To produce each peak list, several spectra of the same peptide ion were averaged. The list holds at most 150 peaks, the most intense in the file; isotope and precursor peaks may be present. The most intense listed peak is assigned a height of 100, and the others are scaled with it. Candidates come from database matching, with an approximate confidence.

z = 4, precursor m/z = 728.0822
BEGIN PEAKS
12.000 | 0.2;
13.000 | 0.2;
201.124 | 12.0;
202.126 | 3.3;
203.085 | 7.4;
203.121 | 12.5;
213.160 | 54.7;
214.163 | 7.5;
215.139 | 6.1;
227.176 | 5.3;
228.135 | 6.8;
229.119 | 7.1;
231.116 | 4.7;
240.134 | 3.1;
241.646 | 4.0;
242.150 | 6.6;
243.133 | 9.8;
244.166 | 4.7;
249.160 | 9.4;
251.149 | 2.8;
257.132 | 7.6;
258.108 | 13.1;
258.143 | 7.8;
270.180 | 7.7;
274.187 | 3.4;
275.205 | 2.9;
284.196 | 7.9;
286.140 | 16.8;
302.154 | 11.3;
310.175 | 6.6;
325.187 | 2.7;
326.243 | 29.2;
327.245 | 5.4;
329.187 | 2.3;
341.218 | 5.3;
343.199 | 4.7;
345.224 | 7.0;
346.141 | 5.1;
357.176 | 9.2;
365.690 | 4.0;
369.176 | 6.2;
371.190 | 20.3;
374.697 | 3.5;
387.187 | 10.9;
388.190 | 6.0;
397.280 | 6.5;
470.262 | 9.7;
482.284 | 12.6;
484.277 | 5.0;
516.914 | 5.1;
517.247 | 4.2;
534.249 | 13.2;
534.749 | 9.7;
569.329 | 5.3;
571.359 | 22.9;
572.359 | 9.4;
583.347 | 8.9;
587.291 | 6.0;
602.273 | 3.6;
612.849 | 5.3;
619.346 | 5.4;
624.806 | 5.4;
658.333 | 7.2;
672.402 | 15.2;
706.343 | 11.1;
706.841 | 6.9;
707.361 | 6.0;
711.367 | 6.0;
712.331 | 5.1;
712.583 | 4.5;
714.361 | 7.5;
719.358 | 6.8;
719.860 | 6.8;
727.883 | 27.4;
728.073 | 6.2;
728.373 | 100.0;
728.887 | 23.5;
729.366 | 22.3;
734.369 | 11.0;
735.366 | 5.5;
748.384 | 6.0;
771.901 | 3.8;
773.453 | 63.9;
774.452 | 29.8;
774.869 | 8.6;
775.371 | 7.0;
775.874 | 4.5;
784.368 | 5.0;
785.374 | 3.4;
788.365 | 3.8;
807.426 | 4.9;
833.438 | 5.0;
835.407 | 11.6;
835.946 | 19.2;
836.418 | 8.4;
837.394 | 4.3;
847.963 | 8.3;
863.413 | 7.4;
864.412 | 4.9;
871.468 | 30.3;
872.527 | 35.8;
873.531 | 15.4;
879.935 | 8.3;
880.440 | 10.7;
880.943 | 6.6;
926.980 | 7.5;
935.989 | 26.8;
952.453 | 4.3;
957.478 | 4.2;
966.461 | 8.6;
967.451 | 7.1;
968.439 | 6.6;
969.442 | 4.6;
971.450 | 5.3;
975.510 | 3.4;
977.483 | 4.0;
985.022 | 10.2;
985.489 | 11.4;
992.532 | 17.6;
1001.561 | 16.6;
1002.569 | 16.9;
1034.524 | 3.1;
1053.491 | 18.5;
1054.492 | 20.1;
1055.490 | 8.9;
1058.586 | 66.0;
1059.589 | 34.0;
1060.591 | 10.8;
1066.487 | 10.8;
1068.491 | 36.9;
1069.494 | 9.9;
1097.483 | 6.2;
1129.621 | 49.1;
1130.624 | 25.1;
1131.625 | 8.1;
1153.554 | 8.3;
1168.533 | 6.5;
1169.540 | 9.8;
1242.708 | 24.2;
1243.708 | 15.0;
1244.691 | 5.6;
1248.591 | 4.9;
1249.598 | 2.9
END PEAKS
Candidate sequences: {"MVDFHGWM[Oxidation]MPLHYGSQIDEHHAVR": "low", "MVDFHGWMM[Oxidation]PLHYGSQIDEHHAVR": "very low"}
Source protein: Aminomethyltransferase (gcvT, P27248) | Protein's organism: Escherichia coli
Peak labels for the leading candidate:
203.12 → a2+
231.12 → b2+
241.65 → y4++
274.19 → y2+
310.18 → y5++
345.22 → y3+
346.14 → b3+
365.69 → y6-H2O++
374.70 → y6++
482.28 → y4+
516.91 → y13+++
517.25 → y13+++ 13C
587.29 → y10-H2O++
619.35 → y5+
624.81 → y11++
706.34 → y12++
706.84 → y12++ 13C
728.07 → prec++++
748.38 → y6+
774.87 → y13++
775.37 → y13++ 13C
775.87 → y13++ 13C2
863.41 → y7+
864.41 → y7+ 13C
879.94 → y15++
880.44 → y15++ 13C
880.94 → y15++ 13C2
1248.59 → y11+
1249.60 → y11+ 13C

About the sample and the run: organism=Escherichia coli. The method of fragmentation was HCD.